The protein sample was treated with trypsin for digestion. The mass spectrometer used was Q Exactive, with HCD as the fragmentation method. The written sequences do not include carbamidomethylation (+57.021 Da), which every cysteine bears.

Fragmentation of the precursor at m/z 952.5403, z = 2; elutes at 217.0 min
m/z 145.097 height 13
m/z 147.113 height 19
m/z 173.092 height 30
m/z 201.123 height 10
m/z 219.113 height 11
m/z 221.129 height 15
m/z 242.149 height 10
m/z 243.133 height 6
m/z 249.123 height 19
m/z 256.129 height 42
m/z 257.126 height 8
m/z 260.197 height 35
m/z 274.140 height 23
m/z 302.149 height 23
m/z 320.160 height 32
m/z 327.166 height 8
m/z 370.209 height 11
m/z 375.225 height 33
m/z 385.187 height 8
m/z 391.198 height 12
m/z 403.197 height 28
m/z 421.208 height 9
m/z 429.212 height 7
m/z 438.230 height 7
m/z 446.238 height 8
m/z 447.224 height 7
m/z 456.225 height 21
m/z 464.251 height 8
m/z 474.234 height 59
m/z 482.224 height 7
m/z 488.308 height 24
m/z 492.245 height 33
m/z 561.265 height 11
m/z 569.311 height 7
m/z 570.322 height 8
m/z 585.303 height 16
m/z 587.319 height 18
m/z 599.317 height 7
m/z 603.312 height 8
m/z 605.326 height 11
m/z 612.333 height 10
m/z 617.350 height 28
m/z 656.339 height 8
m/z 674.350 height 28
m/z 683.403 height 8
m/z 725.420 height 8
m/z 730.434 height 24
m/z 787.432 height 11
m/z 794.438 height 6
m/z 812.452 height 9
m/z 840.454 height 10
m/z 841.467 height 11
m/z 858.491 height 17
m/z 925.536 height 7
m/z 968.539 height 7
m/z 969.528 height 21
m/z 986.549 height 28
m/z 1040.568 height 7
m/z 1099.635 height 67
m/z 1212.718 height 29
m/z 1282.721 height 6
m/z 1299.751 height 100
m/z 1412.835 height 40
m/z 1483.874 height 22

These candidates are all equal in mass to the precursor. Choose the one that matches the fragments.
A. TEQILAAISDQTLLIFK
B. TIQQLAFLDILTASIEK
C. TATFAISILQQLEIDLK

C, namely TATFAISILQQLEIDLK. Per candidate, the matched b and y ions number 1 for A, 1 for B and 18 for C.

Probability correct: 0.99
Interpreted peaks:
145.10: a2
147.11: y1
173.09: b2
201.12: int(IS)
219.11: int(FA)
221.13: int(TF-CO)
242.15: int(LQ)
243.13: int(LE)
249.12: int(TF)
256.13: b3-H2O
257.13: int(QQ)
260.20: y2
274.14: b3
302.15: int(ATF-H2O)
320.16: int(ATF)
370.21: int(LQQ)
375.23: y3
391.20: int(ATFA)
403.20: b4-H2O
421.21: b4
464.25: a5
474.23: b5-H2O
488.31: y4
492.25: b5
587.32: b6-H2O
605.33: b6
617.35: y5
674.35: b7-H2O
730.43: y6
787.43: b8-H2O
841.47: y7-NH3
858.49: y7
968.54: y8-H2O
969.53: y8-NH3
986.55: y8
1099.64: y9
1212.72: y10
1282.72: y11-NH3
1299.75: y11
1412.84: y12
1483.87: y13